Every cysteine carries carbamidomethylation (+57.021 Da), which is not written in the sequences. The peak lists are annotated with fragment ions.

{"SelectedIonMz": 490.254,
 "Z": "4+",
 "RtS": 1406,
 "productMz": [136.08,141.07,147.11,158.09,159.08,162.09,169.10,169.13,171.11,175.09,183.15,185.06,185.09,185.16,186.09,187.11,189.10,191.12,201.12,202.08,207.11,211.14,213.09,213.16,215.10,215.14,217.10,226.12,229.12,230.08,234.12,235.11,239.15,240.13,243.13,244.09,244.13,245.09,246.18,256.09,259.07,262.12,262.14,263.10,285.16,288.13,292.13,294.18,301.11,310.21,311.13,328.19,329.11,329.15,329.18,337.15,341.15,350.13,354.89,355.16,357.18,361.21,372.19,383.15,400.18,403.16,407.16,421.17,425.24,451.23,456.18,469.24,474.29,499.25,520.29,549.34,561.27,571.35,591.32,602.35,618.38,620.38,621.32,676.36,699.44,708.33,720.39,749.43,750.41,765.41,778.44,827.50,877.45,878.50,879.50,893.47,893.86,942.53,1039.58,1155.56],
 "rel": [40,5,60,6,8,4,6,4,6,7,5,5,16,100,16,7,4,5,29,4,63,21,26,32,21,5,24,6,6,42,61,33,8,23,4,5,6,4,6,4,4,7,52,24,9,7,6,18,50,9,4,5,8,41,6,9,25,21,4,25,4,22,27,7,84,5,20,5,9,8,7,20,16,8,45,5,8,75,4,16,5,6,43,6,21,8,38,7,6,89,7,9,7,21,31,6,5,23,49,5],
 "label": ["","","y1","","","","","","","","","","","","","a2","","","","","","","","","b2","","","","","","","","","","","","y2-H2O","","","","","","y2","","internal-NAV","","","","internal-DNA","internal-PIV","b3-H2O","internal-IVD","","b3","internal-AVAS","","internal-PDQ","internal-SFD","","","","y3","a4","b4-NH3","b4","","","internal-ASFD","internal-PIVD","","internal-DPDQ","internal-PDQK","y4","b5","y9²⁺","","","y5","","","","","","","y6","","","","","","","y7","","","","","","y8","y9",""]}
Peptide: VDNAVASFDPDQKPIVDK (98%)
Modified residues: none; Share of listed intensity explained: 40%; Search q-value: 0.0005

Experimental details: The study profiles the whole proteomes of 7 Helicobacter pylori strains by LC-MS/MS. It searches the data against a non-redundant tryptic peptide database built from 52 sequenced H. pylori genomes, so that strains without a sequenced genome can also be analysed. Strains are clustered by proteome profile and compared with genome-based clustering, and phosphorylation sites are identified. Recorded for this sample: organism: Helicobacter pylori. Digest: trypsin.